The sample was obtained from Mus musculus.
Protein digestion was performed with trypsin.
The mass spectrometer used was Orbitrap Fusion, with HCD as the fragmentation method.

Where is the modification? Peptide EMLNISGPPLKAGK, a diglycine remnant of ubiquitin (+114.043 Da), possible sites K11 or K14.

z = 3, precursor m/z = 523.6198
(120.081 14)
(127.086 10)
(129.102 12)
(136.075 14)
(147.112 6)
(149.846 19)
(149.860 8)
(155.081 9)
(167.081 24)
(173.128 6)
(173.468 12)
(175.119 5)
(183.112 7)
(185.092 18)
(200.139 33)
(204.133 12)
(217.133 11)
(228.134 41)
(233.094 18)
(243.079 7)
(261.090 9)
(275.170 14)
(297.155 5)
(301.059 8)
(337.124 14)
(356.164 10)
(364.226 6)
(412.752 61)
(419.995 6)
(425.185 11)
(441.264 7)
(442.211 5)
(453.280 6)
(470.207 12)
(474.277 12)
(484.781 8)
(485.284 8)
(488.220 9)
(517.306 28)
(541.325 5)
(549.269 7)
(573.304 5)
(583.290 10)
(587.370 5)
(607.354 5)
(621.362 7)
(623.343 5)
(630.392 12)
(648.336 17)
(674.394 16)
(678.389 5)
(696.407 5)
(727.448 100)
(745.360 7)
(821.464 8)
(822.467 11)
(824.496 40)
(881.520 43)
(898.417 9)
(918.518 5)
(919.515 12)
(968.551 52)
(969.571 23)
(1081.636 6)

On the basis of y1 at 147.112, y2 at 204.133 and y3 at 275.170, the site that fits is K11, not K14. So it is K11: EMLNISGPPLK[+114.0429]AGK.

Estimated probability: 99%
Fragment ions:
y1 147.112
y2 204.133
y3 275.170
y4 517.306
y5 630.392
y6 727.448
y6 2+ 364.226
y7 824.496
y7 2+ 412.752
y8 881.520
y8 2+ 441.264
y9 968.551
y9 2+ 484.781
y10 1081.636
y10 2+ 541.325
b2 261.090
b4 488.220
b7 745.360
y1-H2O 129.102
b2-H2O 243.079
b3-H2O 356.164
b4-H2O 470.207
b5-H2O 583.290
a2 233.094
int GP-CO 127.086
int GP 155.081
int LN-CO 200.139
int LN 228.134
int PLK[+114.0429] 453.280
int PPLK[+114.0429]AG 678.389
y9 2+ 13C 485.284